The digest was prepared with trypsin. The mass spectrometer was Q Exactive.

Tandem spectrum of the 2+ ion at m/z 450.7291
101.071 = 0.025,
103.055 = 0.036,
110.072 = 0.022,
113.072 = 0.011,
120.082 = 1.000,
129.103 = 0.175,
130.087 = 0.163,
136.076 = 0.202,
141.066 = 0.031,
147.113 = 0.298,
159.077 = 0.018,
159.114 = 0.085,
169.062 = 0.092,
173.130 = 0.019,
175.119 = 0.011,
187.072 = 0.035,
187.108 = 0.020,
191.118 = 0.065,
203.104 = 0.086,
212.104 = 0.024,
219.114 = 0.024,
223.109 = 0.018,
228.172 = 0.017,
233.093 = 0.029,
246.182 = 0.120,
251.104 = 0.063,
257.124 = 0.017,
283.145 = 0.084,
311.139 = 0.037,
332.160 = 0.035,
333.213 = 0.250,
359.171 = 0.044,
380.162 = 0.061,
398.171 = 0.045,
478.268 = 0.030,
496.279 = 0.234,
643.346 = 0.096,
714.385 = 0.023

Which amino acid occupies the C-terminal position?
Lysine (K)

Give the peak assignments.
y1 147.113
y2 246.182
y3 333.213
y4 496.279
y5 643.346
y6 714.385
b2 187.072
y1-H2O 129.103
y1-NH3 130.087
y2-H2O 228.172
y4-H2O 478.268
b2-H2O 169.062
a2 159.077
internal-SV-CO 159.114
internal-SV 187.108
internal-AF-CO 191.118
internal-AF 219.114
internal-YS-CO 223.109
internal-YS-H2O 233.093
internal-YS 251.104
internal-FY-CO 283.145
internal-FY 311.139
internal-FYS-H2O 380.162
internal-FYS 398.171
immonium F 120.082
immonium Y 136.076

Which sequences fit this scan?
EGAFYSVK
ID confidence: firm

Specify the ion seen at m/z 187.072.
The identity of the m/z 187.072 peak is b2: the first 2 residues (EG), charge 1+.

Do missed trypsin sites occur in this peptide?
There are none.

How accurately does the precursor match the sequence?
Calc. m/z 450.7267, error +5.3 ppm.